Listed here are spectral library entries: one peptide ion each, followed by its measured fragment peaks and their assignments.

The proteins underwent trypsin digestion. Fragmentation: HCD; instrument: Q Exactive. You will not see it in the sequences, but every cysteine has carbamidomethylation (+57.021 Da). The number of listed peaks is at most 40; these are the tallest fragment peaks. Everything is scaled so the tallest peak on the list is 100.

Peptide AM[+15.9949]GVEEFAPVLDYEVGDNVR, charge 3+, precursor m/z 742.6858
mass=159.092;height=24,mass=169.133;height=29 "int. PV-CO",mass=175.119;height=20 "y1+",mass=197.128;height=27 "int. PV",mass=215.139;height=9
mass=219.080;height=10 "b2+",mass=229.118;height=7 "int. VE",mass=251.102;height=20 "int. DY-CO",mass=265.118;height=9 "int. YE-CO",mass=276.101;height=8 "b3+"
mass=279.097;height=8 "int. DY",mass=293.113;height=16 "int. YE",mass=310.212;height=8 "int. PVL",mass=347.175;height=9 "a4+",mass=375.170;height=8 "b4+"
mass=388.230;height=40 "y3+",mass=408.140;height=7 "int. DYE",mass=411.203;height=7,mass=425.239;height=39 "int. PVLD",mass=503.257;height=15 "y4+"
mass=504.212;height=7 "b5+",mass=560.278;height=100 "y5+",mass=616.341;height=10,mass=633.251;height=9 "b6+",mass=659.347;height=77 "y6+"
mass=745.384;height=14,mass=780.322;height=17 "b7+",mass=787.361;height=11 "b8-CH4SO+",mass=788.389;height=44 "y7+",mass=833.350;height=9 "b8-H2O+"
mass=851.360;height=41 "b8+",mass=858.468;height=17,mass=951.454;height=41 "y8+",mass=986.525;height=12,mass=1047.483;height=11 "b10+"
mass=1048.479;height=11 "b10+ 13C",mass=1057.566;height=16,mass=1066.480;height=49 "y9+",mass=1179.564;height=28 "y10+",mass=1375.687;height=11 "y12+"
Certainty: 99%

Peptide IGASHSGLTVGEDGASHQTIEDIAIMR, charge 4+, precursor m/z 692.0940
mass=201.123;height=16 "int. TV",mass=225.098;height=29 "int. SH",mass=283.144;height=28,mass=289.132;height=16 "y2-NH3+",mass=306.159;height=31 "y2+"
mass=311.138;height=15,mass=353.156;height=26 "int. SHQ",mass=403.711;height=23 "b9-H2O++",mass=419.243;height=40 "y3+",mass=439.248;height=18
mass=440.188;height=22,mass=466.240;height=17 "b5+",mass=490.280;height=100 "y4+",mass=553.273;height=17 "b6+",mass=603.364;height=77 "y5+"
mass=610.294;height=35 "b7+",mass=663.845;height=23 "y11++",mass=664.346;height=24 "y11++ 13C",mass=707.360;height=16 "y12++",mass=711.341;height=18 "b16-H2O++"
mass=718.390;height=55 "y6+",mass=723.378;height=51 "b8+",mass=771.390;height=41 "y14++",mass=806.415;height=96 "b9-H2O+",mass=824.425;height=71 "b9+"
mass=828.903;height=37 "y15++",mass=829.406;height=44 "y15++ 13C",mass=847.434;height=69 "y7+",mass=894.423;height=18 "b19-H2O++",mass=912.928;height=22 "y17-H2O++"
mass=913.429;height=30 "y17-NH3++",mass=921.935;height=97 "y17++",mass=923.424;height=22,mass=960.520;height=28 "y8+",mass=971.469;height=15 "y18++"
mass=980.517;height=16 "b11+",mass=1061.565;height=74 "y9+",mass=1073.618;height=16,mass=1172.604;height=18 "y10-NH3+",mass=1189.624;height=53 "y10+"
Certainty: 99%

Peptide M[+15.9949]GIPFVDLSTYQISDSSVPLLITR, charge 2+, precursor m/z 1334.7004
mass=205.064;height=37 "b2+",mass=211.144;height=8 "int. IP",mass=217.133;height=20 "int. PF-CO",mass=226.118;height=11,mass=245.128;height=40 "int. PF"
mass=254.149;height=22 "b3-CH4SO+",mass=276.166;height=19 "y2+",mass=290.153;height=21 "a3+",mass=318.148;height=85 "b3+",mass=344.196;height=20 "int. PFV"
mass=389.250;height=18 "y3+",mass=459.223;height=64 "int. PFVD",mass=502.334;height=14 "y4+",mass=544.313;height=8,mass=572.308;height=25 "int. PFVDL"
mass=633.342;height=7 "a6+",mass=661.339;height=11 "b6+",mass=712.470;height=100 "y6+",mass=811.537;height=9 "y7+",mass=898.571;height=8 "y8+"
mass=985.603;height=53 "y9+",mass=1100.631;height=12 "y10+",mass=1187.663;height=54 "y11+",mass=1300.748;height=29 "y12+",mass=1411.792;height=11
mass=1428.805;height=25 "y13+",mass=1429.809;height=29 "y13+ 13C",mass=1591.868;height=31 "y14+",mass=1692.921;height=23 "y15+",mass=1693.922;height=35 "y15+ 13C"
mass=1779.948;height=35 "y16+",mass=1780.950;height=61 "y16+ 13C",mass=1893.032;height=18 "y17+",mass=1894.036;height=28 "y17+ 13C",mass=2008.057;height=27 "y18+"
mass=2009.064;height=55 "y18+ 13C",mass=2107.133;height=9 "y19+",mass=2108.131;height=17 "y19+ 13C",mass=2351.261;height=21 "y21+",mass=2352.255;height=54 "y21+ 13C"
Certainty: 99%

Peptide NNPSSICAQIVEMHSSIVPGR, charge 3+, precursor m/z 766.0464
mass=167.045;height=13,mass=175.119;height=11 "y1+",mass=184.072;height=43,mass=185.092;height=11 "int. PS",mass=195.040;height=23
mass=201.098;height=12 "a2+",mass=212.067;height=37 "b2-NH3+",mass=229.093;height=49 "b2+",mass=254.113;height=32 "int. PSS-H2O",mass=272.124;height=20 "int. PSS"
mass=309.119;height=16 "b3-NH3+",mass=312.167;height=11 "y3-NH3+",mass=329.193;height=100 "y3+",mass=357.213;height=11,mass=360.133;height=28 "int. CAQ"
mass=367.197;height=12,mass=428.262;height=27 "y4+",mass=473.217;height=14 "int. ICAQ",mass=550.212;height=10,mass=606.313;height=11 "y11++"
mass=628.377;height=19 "y6+",mass=662.857;height=12 "y12++",mass=690.015;height=13 "y19+++",mass=690.349;height=31,mass=715.409;height=49 "y7+"
mass=762.401;height=15 "y14++",mass=842.419;height=35 "y15++",mass=842.920;height=40 "y15++ 13C",mass=852.470;height=32 "y8+",mass=898.961;height=11 "y16++"
mass=942.477;height=12 "y17++",mass=983.510;height=26 "y9+",mass=986.498;height=12,mass=1034.519;height=19 "y19++",mass=1035.023;height=31 "y19++ 13C"
mass=1112.551;height=41 "y10+",mass=1211.621;height=47 "y11+",mass=1324.706;height=23 "y12+",mass=1452.766;height=12 "y13+",mass=1523.797;height=12 "y14+"
Certainty: 99%

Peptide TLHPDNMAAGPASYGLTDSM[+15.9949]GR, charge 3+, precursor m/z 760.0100
mass=169.097;height=19 "int. PA",mass=214.118;height=12,mass=215.139;height=23 "b2+",mass=223.107;height=20,mass=226.118;height=23 "int. AGP"
mass=228.134;height=12,mass=238.118;height=37 "int. PAS-H2O",mass=243.134;height=17,mass=256.129;height=18 "int. PAS",mass=295.140;height=17
mass=327.130;height=11 "int. PDN",mass=352.198;height=52 "b3+",mass=402.209;height=37 "y4-CH4SO+",mass=440.702;height=11 "b8++",mass=466.208;height=34 "y4+"
mass=476.215;height=11 "int. PASYG",mass=517.237;height=19 "y5-CH4SO+",mass=581.234;height=29 "y5+",mass=618.284;height=50 "y6-CH4SO+",mass=678.320;height=15 "b6+"
mass=682.282;height=70 "y6+",mass=731.367;height=22 "y7-CH4SO+",mass=788.389;height=88 "y8-CH4SO+",mass=795.368;height=25 "y7+",mass=809.360;height=28 "b7+"
mass=833.462;height=44,mass=836.374;height=24,mass=852.388;height=97 "y8+",mass=871.462;height=19,mass=880.397;height=35 "b8+"
mass=951.449;height=64 "y9-CH4SO+",mass=1008.456;height=100 "b10+",mass=1015.451;height=32 "y9+",mass=1038.485;height=37 "y10-CH4SO+",mass=1064.485;height=12
mass=1102.483;height=31 "y10+",mass=1176.547;height=12 "b12+",mass=1178.531;height=21,mass=1245.568;height=16 "b13-H2O+",mass=1263.587;height=12 "b13+"
Certainty: 99%